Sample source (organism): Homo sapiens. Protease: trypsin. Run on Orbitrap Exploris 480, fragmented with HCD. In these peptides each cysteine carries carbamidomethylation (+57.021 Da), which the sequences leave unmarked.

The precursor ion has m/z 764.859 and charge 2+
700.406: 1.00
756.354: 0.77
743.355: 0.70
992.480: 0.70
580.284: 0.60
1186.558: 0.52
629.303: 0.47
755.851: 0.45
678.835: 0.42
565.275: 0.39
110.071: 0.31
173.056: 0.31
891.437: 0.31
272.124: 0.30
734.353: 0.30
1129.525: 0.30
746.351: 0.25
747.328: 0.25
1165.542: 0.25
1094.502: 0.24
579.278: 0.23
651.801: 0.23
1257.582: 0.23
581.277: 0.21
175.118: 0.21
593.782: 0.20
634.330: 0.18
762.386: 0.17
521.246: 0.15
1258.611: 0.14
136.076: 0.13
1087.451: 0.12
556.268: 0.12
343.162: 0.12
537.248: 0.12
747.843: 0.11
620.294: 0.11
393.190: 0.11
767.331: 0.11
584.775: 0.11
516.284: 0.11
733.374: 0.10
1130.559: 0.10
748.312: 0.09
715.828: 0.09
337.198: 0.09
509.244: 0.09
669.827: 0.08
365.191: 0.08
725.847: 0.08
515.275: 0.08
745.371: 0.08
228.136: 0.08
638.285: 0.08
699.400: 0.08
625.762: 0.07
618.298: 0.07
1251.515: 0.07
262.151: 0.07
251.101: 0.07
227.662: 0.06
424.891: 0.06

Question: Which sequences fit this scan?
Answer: (carb)-EVAGHTEQLQMSR - very likely

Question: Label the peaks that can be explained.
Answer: 756.354 precursor-NH3(2+), 992.480 y8, 1186.558 y10, 629.303 y11(2+), 755.851 precursor-H2O(2+), 678.835 y12(2+), 565.275 y9(2+), 110.071 immonium H, 173.056 b1, 891.437 y7, 272.124 b2, 1129.525 y9, 1257.582 y11, 175.118 y1, 593.782 y10(2+), 634.330 y5, 762.386 y6, 521.246 y4, 556.268 y9-H2O(2+), 343.162 b3, 537.248 b5, 620.294 y11-H2O(2+), 393.190 y3, 767.331 b7, 584.775 y10-H2O(2+), 509.244 a5, 669.827 y12-H2O(2+), 365.191 internal-VAGH, 745.371 y6-NH3, 638.285 b6, 262.151 y2

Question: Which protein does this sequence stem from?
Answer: Keratin, type I cytoskeletal 19 (KRT19, P08727), residues 281 to 293.

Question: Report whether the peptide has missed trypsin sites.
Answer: Missed sites: 0.

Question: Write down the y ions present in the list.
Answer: y1, y2, y3, y4, y5, y6, y7, y8, y9, y10, y11 and y12.

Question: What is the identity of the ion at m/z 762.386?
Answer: You are looking at y6 at m/z 762.386, which corresponds to the last 6 residues (QLQMSR), charge 1+.